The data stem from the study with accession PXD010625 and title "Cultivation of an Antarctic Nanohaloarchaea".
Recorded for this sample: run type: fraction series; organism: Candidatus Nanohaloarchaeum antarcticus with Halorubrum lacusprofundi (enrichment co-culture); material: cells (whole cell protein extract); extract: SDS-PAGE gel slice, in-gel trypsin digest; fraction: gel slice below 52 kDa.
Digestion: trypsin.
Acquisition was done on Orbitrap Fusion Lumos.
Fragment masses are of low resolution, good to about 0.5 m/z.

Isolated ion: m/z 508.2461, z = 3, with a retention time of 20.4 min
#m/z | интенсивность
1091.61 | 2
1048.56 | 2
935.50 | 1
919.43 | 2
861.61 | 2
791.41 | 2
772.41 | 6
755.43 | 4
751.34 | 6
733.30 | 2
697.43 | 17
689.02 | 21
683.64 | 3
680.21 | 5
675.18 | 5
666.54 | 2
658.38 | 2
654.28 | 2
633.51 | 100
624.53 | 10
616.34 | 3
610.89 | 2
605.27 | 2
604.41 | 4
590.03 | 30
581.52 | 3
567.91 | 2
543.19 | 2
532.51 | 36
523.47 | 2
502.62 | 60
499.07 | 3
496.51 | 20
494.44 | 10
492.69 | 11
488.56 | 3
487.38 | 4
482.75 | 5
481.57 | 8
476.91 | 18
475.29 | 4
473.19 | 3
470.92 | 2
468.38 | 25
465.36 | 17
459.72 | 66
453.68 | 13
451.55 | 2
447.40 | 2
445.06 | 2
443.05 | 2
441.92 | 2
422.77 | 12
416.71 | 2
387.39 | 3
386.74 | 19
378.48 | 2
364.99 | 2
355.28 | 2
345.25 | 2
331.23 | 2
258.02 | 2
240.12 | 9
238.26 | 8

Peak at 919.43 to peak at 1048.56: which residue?
Gap 129.13: glutamate (E), residue mass 129.04.

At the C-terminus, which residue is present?
Arginine (R)

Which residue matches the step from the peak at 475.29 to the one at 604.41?
Subtraction gives 129.12, which matches the residue mass of glutamate (E) (129.04).

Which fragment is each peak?
475.29 y4, 238.26 y4^2, 604.41 y5 +E, 772.41 y7 +PA, 386.74 y7^2, 468.38 y8^2 +Y, 532.51 y9^2 +K, 590.03 y10^2 +D, 633.51 y11^2 +S, 422.77 y11^3, 697.43 y12^2 +Q, 465.36 y12^3, 751.34 b6, 919.43 b8 +PA, 1048.56 b9 +E, 624.53 y11-H2O^2, 240.12 b2-H2O, 733.30 b6-H2O, 502.62 precursor-H2O^3, 605.27 y5 iso1

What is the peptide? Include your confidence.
{"(ac)-SQSDKYPAESGRR": "99%"}

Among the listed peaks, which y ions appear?
y4, y5, y7, y8, y9, y10, y11 and y12.

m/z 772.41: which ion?
m/z 772.41 is identified as y7, representing the last 7 residues (PAESGRR), charge 1+.

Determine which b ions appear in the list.
b6, b8 and b9.

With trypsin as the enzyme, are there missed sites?
Count: 2. Location: after K5 and R12.